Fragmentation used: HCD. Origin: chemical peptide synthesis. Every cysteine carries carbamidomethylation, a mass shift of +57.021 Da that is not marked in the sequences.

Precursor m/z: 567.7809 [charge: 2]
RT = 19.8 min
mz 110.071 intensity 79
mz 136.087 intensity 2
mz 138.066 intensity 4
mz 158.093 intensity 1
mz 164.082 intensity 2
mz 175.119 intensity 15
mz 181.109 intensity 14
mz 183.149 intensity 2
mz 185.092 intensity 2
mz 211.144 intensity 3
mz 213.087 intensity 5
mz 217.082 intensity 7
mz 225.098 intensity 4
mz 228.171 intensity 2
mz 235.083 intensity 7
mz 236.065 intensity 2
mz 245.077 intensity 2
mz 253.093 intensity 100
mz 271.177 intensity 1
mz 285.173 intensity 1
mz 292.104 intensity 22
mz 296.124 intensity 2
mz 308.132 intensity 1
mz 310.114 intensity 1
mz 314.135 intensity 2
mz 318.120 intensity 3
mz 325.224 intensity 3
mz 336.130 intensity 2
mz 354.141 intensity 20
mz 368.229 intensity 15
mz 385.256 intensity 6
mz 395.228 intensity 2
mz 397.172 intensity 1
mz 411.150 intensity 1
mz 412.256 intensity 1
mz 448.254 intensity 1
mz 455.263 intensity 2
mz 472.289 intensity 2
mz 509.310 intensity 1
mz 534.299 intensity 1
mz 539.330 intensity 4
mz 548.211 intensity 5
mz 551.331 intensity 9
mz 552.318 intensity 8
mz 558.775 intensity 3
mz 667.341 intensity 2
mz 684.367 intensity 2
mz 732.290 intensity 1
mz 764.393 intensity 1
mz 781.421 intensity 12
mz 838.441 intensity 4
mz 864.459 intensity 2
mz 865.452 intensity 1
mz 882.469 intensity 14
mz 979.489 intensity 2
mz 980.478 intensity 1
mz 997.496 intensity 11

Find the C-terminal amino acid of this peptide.
Arginine (R)

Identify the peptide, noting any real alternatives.
* HDTPDPSPLR	very strong

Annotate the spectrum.
110.071 (immonium H); 158.093 (y1-17); 175.119 (y1); 183.149 (int PL-28); 185.092 (int PS); 211.144 (int PL); 213.087 (int PD); 217.082 (int DT); 225.098 (a2); 235.083 (b2-18); 253.093 (b2); 271.177 (y2-17); 285.173 (y5^2); 296.124 (int DTP-18); 314.135 (int DTP); 336.130 (b3-18); 354.141 (b3); 368.229 (y3-17); 385.256 (y3); 395.228 (int PSPL); 397.172 (int PDPS); 455.263 (y4-17); 472.289 (y4); 548.211 (b5-18); 551.331 (y5-18); 552.318 (y5-17); 558.775 (precursor-18^2); 667.341 (y6-17); 684.367 (y6); 732.290 (b7-18); 764.393 (y7-17); 781.421 (y7); 864.459 (y8-18); 882.469 (y8); 979.489 (y9-18); 980.478 (y9-17); 997.496 (y9)